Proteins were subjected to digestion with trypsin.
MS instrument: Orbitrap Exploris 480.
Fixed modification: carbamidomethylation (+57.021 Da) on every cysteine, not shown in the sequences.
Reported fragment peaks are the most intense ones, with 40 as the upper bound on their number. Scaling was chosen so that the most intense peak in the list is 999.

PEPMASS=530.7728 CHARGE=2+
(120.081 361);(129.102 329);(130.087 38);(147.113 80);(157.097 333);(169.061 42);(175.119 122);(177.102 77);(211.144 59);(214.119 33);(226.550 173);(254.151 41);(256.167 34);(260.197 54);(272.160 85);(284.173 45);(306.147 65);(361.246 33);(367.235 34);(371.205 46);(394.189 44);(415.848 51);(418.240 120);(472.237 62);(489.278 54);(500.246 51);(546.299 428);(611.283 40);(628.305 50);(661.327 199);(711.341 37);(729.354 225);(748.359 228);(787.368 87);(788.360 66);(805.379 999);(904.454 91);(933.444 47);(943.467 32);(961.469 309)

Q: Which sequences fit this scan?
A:
- VGVGSDGAGSVR, probability 99%

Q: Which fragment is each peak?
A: y1 = 175.119, y4 = 418.240, y5 = 489.278, y6 = 546.299, y7 = 661.327, y8 = 748.359, y9 = 805.379, y10 = 904.454, y11 = 961.469, b2 = 157.097, b3 = 256.167, y9-NH3 = 788.360, y9-H2O^2 = 394.189, y11-H2O = 943.467, y11-H2O^2 = 472.237, a2 = 129.102, int(GVG) = 214.119

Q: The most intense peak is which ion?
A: The peak at m/z 805.379 comes from y9, that is, the last 9 residues (GSDGAGSVR), charge 1+.

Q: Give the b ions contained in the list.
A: b2 and b3.

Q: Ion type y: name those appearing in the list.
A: y1, y4, y5, y6, y7, y8, y9, y10 and y11.

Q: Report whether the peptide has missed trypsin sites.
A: None.